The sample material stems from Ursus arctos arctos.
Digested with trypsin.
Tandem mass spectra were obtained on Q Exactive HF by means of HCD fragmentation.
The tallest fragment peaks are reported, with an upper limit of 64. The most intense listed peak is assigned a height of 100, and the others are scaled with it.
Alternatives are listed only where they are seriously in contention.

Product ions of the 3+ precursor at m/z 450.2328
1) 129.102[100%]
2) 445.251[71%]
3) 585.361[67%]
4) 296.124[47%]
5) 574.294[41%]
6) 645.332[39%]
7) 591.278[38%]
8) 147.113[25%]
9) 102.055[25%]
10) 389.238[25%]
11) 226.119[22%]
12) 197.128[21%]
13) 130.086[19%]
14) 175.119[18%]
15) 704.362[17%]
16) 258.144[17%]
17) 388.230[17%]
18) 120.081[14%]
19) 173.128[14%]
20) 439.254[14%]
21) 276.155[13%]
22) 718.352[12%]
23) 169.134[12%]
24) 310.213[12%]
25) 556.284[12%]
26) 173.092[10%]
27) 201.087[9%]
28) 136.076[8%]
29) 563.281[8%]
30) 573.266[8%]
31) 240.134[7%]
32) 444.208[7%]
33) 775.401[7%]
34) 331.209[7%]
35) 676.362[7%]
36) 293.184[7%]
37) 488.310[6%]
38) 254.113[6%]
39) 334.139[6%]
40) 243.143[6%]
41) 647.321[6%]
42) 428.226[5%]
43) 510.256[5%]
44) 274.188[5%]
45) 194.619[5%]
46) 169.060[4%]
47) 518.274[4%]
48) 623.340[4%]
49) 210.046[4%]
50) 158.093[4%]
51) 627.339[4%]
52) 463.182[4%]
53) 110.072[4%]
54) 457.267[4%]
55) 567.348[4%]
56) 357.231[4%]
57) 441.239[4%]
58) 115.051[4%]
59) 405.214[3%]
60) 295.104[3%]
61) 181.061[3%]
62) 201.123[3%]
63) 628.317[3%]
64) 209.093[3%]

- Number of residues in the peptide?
  It has 13 residues.

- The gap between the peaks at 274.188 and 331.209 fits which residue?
  Gap of 57.021 observed, consistent with residue mass 57.021 for glycine (G).

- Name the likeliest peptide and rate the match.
  KEGEFIAEGGGVR
Match confidence: near certain

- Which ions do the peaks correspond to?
  imm(E) 102.055, imm(F) 120.081, y1-NH3 158.093, y1 175.119, y4(2+) 194.619, b2-H2O 240.134, b2 258.144, y2 274.188, y3 331.209, internal-GEF 334.139, y4 388.230, y5-NH3 428.226, b4 444.208, y5 445.251, internal-EGEF 463.182, y6-H2O 556.284, a5 563.281, b5-H2O 573.266, y6 574.294, b5 591.278, y7 645.332, a6 676.362, b6 704.362, b7 775.401

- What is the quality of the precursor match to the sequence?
  The error is -1.3 ppm, given a calculated m/z of 450.2334.